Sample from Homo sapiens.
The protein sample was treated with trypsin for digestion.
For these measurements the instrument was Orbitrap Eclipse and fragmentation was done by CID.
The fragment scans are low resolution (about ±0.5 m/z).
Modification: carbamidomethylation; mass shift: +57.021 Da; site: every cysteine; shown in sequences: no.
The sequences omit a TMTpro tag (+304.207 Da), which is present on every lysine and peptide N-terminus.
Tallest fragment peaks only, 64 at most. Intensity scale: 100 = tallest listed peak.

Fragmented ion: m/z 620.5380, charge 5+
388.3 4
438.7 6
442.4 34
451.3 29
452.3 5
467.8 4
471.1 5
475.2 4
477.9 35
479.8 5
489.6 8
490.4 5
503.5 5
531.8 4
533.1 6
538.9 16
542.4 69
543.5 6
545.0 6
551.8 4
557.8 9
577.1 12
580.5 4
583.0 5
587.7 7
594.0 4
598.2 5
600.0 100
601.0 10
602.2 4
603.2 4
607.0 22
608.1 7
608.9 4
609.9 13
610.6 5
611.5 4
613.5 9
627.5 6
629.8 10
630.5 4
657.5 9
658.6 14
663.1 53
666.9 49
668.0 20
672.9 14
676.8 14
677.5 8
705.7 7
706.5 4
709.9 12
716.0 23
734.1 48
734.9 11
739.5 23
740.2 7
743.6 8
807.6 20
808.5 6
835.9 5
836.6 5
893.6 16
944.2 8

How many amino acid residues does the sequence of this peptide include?
Residues: 19.

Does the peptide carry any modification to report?
None.

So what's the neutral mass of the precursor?
It is 3097.654 Da, since (m/z − 1.00728) × 5 gives that value.

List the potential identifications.
1) LYHSEAFTVNFGDTEEAKK (0.99)

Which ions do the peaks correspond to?
ion	m/z
y1 +K	451.3
y2^2+ +K	442.4
y3^2+ +A	477.9
y4^2+ +E	542.4
y5^2+ +E	607.0
y6^2+ +T	657.5
b9^2+	676.8
b10^2+ +N	734.1
b11^2+ +F	807.6
b12^2+ +G	835.9
b13^2+ +D	893.6
b14^2+ +T	944.2
b7^2+ or y10-H2O^3+	577.1
y1 isotope	452.3

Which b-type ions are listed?
b9, b10, b11, b12, b13 and b14.